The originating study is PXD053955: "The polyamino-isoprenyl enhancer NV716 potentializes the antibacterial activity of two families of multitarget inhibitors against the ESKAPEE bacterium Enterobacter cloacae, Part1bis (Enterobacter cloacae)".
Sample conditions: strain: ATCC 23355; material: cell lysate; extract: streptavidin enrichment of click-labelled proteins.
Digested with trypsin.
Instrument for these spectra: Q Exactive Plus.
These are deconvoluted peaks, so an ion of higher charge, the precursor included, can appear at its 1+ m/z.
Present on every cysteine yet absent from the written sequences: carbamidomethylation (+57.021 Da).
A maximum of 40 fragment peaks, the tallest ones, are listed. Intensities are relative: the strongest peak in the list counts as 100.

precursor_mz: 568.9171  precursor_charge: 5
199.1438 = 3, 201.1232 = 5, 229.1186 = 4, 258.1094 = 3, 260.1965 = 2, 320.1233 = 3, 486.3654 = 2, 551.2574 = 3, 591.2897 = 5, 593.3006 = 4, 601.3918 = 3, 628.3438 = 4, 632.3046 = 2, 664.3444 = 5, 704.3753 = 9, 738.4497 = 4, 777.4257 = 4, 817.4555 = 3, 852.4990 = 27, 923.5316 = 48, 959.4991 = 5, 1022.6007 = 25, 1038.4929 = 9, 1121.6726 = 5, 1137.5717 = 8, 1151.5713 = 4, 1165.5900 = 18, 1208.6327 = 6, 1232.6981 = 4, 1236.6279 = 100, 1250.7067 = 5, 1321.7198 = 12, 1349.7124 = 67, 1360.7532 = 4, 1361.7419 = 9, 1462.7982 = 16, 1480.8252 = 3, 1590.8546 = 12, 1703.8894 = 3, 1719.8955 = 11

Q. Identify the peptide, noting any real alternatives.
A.
1. VVWHNRPFEAIIQEVVAGGHDLLLK (confident, 99%)

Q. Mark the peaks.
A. b2 at 199.1438; int EV-28 at 201.1232; int EV at 229.1186; int QE at 258.1094; y2 at 260.1965; y4 at 486.3654; y5 at 601.3918; y6 at 738.4497; y8 at 852.4990; y9 at 923.5316; y10 at 1022.6007; y11 at 1121.6726; b9 at 1165.5900; a10 at 1208.6327; y12-18 at 1232.6981; b10 at 1236.6279; y12 at 1250.7067; y23(2+) at 1321.7198; b11 at 1349.7124; y13-18 at 1360.7532; y13-17 at 1361.7419; b12 at 1462.7982; b13 at 1590.8546; b14 at 1719.8955

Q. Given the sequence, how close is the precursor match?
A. The m/z calculates to 568.9172, so the error is -0.2 ppm.

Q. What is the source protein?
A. Universal stress protein E (WP5S18C02_21170, A0A6S5JK84), residues 90 to 114 (not unique: other genes encoding it, 3).

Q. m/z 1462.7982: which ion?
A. mz=1462.7982; ion=b12; description=the first 12 residues (VVWHNRPFEAII), charge 1+

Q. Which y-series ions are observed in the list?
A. y2, y4, y5, y6, y8, y9, y10, y11, y12 and y23.